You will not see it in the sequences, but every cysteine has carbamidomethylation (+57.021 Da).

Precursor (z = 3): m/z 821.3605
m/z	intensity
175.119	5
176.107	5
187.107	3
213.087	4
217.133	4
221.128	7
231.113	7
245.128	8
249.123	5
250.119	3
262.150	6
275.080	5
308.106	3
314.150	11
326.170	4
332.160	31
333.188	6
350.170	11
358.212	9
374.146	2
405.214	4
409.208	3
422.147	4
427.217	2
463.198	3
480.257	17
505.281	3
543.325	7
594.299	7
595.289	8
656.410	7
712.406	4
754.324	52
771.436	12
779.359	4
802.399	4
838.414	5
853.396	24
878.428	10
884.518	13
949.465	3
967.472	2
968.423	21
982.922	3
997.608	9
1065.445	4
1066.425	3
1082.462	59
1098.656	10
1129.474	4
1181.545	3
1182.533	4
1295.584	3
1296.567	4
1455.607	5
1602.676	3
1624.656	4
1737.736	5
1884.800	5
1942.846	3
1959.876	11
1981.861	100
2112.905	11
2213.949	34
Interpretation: unidentified

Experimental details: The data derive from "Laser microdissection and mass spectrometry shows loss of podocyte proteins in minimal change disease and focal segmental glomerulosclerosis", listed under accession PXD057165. In terms of species, the sample is from Homo sapiens. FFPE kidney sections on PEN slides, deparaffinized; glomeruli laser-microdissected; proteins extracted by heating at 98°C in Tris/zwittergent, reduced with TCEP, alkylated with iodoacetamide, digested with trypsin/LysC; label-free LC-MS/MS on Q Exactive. Sample details: material: kidney glomeruli (laser-microdissected, FFPE biopsy); clinical group: membranous nephropathy. Proteolytic enzyme: trypsin. Spectrometer: Q Exactive.